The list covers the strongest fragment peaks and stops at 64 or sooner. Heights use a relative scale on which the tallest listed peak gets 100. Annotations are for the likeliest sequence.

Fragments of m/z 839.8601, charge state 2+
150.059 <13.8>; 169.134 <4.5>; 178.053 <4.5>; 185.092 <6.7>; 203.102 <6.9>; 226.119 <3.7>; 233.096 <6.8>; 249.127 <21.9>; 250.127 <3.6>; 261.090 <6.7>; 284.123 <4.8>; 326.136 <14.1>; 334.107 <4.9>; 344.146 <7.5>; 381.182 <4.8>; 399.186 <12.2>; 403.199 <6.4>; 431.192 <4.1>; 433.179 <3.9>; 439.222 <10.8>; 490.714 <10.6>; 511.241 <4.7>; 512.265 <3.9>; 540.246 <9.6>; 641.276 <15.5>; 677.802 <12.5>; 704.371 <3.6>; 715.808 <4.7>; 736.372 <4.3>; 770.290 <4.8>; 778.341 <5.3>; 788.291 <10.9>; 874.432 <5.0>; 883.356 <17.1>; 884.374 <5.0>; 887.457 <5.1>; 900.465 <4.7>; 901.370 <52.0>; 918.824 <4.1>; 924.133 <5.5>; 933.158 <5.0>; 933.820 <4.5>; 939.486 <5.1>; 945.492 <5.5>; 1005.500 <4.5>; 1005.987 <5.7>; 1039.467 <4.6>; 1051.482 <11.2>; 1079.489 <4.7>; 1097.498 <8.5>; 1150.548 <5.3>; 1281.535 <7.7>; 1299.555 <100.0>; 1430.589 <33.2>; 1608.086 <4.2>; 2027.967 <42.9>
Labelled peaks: 150.059 y1, 233.096 a2, 249.127 y2, 261.090 b2, 334.107 int(SDM), 399.186 int(PVSD), 433.179 int(VSDM), 490.714 b9-18^2, 540.246 b10-18^2, 641.276 b12-18^2, 715.808 b13^2, 770.290 b7-18, 778.341 y7, 788.291 b7, 883.356 b8-18, 901.370 b8, 1079.489 b10-18, 1097.498 b10, 1281.535 b12-18, 1299.555 b12, 1430.589 b13
Top candidate: EMTDSSHIPVSDMVM
P(correct): 99%
Other possibilities: none in contention
Intensity explained: 60%
Cleavages seen: 7 of 14
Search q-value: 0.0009
Source protein: Bifunctional polynucleotide phosphatase/kinase (PNKP, Q96T60)
Observed mass: 1677.706 Da
Peptide ends: one end was not made by the enzyme
Order taken from the database: E1-M2, T3-H7, P9-V10, S11-D12

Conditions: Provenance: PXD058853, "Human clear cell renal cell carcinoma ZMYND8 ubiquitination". The sample was sourced from Homo sapiens. The study asks how the ubiquitin ligase adaptor SPOP modifies ZMYND8 in clear cell renal cell carcinoma and drives mTOR inhibitor resistance. For this dataset, tagged ZMYND8 was co-expressed with ubiquitin and SPOP in 293T cells and immunopurified (anti-HA or anti-Flag) to map ubiquitination sites. The sample: strain: HEK293T; material: cell lysate immunoprecipitate; genotype: overexpression of tagged ZMYND8, ubiquitin and SPOP. Proteins were digested with trypsin. These spectra were measured on LTQ Orbitrap Elite. The software merged each recognised isotope cluster into one peak at charge 1.